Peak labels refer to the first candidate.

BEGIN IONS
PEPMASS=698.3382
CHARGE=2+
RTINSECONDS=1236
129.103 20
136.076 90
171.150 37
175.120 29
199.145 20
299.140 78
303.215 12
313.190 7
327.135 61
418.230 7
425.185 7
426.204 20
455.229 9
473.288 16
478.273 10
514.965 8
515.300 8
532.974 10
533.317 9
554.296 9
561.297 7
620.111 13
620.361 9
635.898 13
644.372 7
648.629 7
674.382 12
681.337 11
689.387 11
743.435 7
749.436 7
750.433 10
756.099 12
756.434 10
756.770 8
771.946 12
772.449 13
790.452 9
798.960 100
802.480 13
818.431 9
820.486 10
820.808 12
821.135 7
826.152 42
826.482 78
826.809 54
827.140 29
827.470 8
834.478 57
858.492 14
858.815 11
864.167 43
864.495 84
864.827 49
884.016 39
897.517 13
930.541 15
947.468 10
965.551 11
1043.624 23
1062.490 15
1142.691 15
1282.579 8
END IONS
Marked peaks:
* 418.230 = y4+
* 689.387 = y7+
* 818.431 = y8+
* 947.468 = y9+
* 1062.490 = y10+
* 1282.579 = y12+
* 129.103 = y1-H2O+
* 136.076 = imm. Y
First choice: LGYDEETAVAEAK
Probability: 90%
Formula: C60H94N14O24; Monoisotopic mass: 1394.6565 Da; Share of listed intensity explained: 12%; Bonds covered: 6 of 12; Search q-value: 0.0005; Cleavage: one end was not made by the enzyme

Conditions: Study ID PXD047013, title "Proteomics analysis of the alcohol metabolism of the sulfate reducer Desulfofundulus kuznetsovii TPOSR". Taxonomy: Desulfofundulus sp. TPOSR. Experimental condition: strain: TPOSR (DSM 110707); genome: GCF_011393055.1; material: cells; treatment: lactate (20 mM) as electron donor; time: mid-exponential phase. The enzyme used for digestion was trypsin. The peptide ions were fragmented by HCD; the mass spectrometer was Orbitrap Exploris 480.